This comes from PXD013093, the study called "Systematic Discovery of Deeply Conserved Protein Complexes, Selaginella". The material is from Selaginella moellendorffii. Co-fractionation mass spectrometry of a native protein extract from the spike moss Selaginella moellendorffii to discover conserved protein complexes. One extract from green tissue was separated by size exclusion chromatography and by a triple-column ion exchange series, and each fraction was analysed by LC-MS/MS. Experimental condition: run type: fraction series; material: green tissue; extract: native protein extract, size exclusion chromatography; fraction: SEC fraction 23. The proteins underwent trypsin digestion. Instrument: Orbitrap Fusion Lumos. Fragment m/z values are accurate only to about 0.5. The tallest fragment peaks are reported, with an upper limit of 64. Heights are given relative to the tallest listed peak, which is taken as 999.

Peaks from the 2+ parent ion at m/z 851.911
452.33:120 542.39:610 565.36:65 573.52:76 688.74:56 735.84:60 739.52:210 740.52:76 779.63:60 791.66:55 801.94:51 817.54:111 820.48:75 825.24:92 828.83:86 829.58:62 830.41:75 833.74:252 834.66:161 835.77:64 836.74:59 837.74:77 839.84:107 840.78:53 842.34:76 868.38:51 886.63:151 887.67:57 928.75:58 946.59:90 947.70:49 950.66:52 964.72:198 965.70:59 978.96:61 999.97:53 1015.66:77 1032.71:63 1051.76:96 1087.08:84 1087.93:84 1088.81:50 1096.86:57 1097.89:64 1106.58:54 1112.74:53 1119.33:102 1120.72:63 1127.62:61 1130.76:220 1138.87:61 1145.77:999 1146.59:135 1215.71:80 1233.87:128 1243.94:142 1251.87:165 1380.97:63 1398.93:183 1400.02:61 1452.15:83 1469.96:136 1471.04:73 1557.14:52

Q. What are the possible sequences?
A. {"TASTVIDEFSSLFASQ": "99%"}

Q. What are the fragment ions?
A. 452.33: y4, 739.52: y7, 886.63: y8, 1015.66: y9, 1130.76: y10, 1243.94: y11, 573.52: b6, 817.54: b8, 964.72: b9, 1051.76: b10, 1138.87: b11, 1251.87: b12, 1398.93: b13, 1469.96: b14, 1112.74: y10-H2O, 946.59: b9-H2O, 1120.72: b11-H2O, 1233.87: b12-H2O, 1380.97: b13-H2O, 740.52: y7 isotope, 887.67: y8 isotope, 965.70: b9 isotope, 1400.02: b13 isotope, 1471.04: b14 isotope

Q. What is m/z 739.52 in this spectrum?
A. Identity of m/z 739.52: y7 - the last 7 residues (SSLFASQ), charge 1+.

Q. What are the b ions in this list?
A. b6, b8, b9, b10, b11, b12, b13 and b14.

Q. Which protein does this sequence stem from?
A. Thioredoxin-like fold domain-containing protein (SELMODRAFT_271243, D8S2K1), residues 132 to 147 (other genes whose proteins hold it: 1).

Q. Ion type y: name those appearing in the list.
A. y4, y7, y8, y9, y10 and y11.